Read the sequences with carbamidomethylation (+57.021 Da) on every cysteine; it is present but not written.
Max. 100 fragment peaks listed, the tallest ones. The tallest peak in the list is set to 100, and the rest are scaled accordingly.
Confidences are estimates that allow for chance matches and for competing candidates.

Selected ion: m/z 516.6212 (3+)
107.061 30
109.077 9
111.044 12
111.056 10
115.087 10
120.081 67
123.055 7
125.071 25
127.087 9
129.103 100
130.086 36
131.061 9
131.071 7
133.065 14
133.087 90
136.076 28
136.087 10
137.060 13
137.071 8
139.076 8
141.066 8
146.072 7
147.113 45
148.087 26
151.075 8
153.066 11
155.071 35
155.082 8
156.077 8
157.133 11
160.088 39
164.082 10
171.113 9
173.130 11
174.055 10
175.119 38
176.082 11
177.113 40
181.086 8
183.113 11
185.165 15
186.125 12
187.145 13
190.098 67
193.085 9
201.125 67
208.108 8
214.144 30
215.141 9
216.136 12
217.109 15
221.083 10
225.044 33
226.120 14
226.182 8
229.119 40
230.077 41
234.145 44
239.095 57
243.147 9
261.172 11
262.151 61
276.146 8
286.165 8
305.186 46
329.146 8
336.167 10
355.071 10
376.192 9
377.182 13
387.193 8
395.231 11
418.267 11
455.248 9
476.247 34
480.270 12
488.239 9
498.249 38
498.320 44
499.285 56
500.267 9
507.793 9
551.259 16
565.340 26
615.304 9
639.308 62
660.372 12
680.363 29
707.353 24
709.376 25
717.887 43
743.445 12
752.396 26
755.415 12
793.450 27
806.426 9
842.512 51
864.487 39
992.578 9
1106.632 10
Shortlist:
1. IS(fo)NVNKALDFIASK (prob. 75%)
2. (fo)-ISNVNKALDFIASK (prob. 15%)
Observed mass: 1546.842 Da
Annotation, taking the likeliest candidate: {"y(1)": 147.113, "y(2)": 234.145, "y(3)": 305.186, "y(4)": 418.267, "y(5)": 565.340, "y(6)": 680.363, "y(7)": 793.450, "y(8)": 864.487, "y(9)": 992.578, "y(10)": 1106.632, "y(12)++": 660.372, "y(13)++": 717.887, "b(2)": 229.119, "b(7)": 755.415, "y(1)-H2O": 129.103, "y(1)-NH3": 130.086, "y(2)-H2O": 216.136, "y(13)-NH3++": 709.376, "a(2)": 201.125, "S(fo)NV internal": 329.146, "Imm-F": 120.081}

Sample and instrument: The study's record names Homo sapiens and Mus musculus. The enzyme used for digestion was trypsin. These are HCD spectra acquired on Q Exactive.